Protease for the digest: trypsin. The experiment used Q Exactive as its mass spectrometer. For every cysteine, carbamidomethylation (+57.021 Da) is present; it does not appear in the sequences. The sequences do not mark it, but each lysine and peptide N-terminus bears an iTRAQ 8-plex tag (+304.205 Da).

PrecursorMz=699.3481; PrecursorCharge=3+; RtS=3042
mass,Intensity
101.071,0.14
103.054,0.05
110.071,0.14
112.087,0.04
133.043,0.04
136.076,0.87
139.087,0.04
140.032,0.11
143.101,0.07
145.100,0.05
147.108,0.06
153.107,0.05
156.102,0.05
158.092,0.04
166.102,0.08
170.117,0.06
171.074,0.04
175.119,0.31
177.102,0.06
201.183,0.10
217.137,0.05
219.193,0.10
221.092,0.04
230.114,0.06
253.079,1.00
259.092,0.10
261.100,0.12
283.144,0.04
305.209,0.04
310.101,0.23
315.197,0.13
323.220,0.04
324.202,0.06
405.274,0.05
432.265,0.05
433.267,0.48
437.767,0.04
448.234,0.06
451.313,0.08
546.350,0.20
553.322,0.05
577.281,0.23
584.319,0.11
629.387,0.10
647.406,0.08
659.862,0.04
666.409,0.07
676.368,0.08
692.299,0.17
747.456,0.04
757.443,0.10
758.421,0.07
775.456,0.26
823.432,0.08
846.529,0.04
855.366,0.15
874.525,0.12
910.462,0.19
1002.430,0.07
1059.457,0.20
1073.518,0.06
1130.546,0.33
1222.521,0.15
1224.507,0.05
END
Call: QITQVYGFYDECLR
Reliability: 99%
Modifications: only the fixed ones; Calculated mass: 2095.0351 Da; Error: -6.0 ppm
Fragment ions:
175.119  y1 +R
448.234  y3 +CL
577.281  y4 +E
692.299  y5 +D
855.366  y6 +Y
1002.430  y7 +F
1059.457  y8 +G
1222.521  y9 +Y
433.267  b1 +Q
546.350  b2 +I
647.406  b3 +T
775.456  b4 +Q
874.525  b5 +V
158.092  y1-NH3
629.387  b3-H2O
757.443  b4-H2O
758.421  b4-NH3
405.274  a1
846.529  a5
221.092  internal-YG
230.114  internal-TQ
101.071  imm Q
112.087  imm R-NH3
133.043  imm C(cam)
136.076  imm Y